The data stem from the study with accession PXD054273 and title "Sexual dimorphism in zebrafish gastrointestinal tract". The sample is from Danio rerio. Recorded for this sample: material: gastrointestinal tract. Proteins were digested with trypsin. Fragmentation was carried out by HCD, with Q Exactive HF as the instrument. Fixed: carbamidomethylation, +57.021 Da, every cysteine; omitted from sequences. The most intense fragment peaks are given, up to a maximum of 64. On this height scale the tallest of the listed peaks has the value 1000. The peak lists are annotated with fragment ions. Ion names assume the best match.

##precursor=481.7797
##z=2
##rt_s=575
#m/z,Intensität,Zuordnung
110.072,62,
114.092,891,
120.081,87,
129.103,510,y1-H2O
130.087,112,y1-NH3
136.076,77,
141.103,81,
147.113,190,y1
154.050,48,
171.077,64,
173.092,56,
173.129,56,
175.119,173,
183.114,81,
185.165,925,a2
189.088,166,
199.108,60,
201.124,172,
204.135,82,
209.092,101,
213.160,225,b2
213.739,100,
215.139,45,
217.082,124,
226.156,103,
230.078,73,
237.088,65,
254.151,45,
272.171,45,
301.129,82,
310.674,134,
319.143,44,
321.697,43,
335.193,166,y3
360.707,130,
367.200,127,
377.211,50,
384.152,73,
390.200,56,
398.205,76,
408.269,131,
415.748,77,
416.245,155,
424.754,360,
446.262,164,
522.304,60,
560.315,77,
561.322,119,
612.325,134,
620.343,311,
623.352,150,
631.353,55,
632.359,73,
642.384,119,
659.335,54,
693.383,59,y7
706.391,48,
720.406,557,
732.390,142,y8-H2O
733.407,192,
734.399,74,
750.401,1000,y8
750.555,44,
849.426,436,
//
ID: IVGGTTVTSK (0.90)
PTMs: none
Molecular formula: C41H75N11O15
Cleavages seen: 4 of 9
Protein's organism: Danio rerio
Measured neutral mass: 961.545 Da
Residues whose order the peaks leave open: I1-V2, G4-V7, T8-S9